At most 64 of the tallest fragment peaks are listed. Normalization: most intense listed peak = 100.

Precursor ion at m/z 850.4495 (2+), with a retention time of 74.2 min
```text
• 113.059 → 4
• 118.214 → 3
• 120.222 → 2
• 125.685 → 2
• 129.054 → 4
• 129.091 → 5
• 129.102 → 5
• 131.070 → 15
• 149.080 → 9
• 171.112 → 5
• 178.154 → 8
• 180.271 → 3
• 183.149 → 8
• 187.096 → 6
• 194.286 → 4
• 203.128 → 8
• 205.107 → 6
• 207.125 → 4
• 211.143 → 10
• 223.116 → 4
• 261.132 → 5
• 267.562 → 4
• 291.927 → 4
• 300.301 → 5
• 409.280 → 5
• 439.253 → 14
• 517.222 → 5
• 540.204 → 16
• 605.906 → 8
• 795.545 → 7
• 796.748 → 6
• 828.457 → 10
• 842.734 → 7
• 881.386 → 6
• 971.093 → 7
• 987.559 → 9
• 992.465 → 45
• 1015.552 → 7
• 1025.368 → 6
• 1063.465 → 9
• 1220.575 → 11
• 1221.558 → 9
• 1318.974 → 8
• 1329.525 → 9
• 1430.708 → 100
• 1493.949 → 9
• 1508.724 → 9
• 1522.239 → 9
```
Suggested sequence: GIVPIVEPEILPDGDH
Conf.: high
Alternatives: none
Calculated monoisotopic mass: 1698.8829 Da
Precursor mass error: +0.9 ppm
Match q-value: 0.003
Explained peaks: 171.112 -> b2 | 409.280 -> int VPIV | 439.253 -> int PIVE | 540.204 -> y5 | 992.465 -> y9 | 1220.575 -> y11 | 1430.708 -> y13

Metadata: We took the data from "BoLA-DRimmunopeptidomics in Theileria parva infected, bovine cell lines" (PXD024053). The sample was obtained from Bos taurus. A protease was not used on the sample before the peptides were measured.